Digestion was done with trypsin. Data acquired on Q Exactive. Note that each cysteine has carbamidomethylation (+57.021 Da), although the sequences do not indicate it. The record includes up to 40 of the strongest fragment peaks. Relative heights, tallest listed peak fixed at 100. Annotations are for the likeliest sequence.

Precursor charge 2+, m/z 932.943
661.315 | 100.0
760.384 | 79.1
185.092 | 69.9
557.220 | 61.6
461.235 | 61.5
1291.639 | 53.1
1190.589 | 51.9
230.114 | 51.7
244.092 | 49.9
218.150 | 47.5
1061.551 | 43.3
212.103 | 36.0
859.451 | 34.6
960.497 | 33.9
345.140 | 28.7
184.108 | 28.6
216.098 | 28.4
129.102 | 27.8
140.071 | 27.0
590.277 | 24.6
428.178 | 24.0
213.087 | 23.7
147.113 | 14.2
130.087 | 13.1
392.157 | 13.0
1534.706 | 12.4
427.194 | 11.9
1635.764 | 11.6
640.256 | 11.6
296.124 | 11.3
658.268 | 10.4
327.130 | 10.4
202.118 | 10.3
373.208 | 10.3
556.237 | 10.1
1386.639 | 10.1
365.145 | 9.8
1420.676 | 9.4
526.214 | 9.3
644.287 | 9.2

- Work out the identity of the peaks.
  147.113 y1, 218.150 y2, 461.235 y4, 590.277 y5, 661.315 y6, 760.384 y7, 859.451 y8, 960.497 y9, 1061.551 y10, 1190.589 y11, 1291.639 y12, 1420.676 y13, 1635.764 y15, 230.114 b2, 129.102 y1-18, 130.087 y1-17, 644.287 y6-17, 212.103 b2-18, 213.087 b2-17, 427.194 b4-18, 428.178 b4-17, 556.237 b5-18, 557.220 b5-17, 658.268 b6-17, 1386.639 b13-18, 202.118 a2, 216.098 int TN, 244.092 int NE, 327.130 int TNE-18, 345.140 int TNE

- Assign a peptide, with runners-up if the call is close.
  QTTNETETTVVAENEAK
Reliability: very high
Could also be: none

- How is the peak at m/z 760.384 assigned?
  Peak m/z 760.384 -> y7: the last 7 residues (VAENEAK), charge 1+.

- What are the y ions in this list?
  y1, y2, y4, y5, y6, y7, y8, y9, y10, y11, y12, y13 and y15.

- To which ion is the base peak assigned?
  The peak at m/z 661.315 belongs to y6, i.e. the last 6 residues (AENEAK), charge 1+.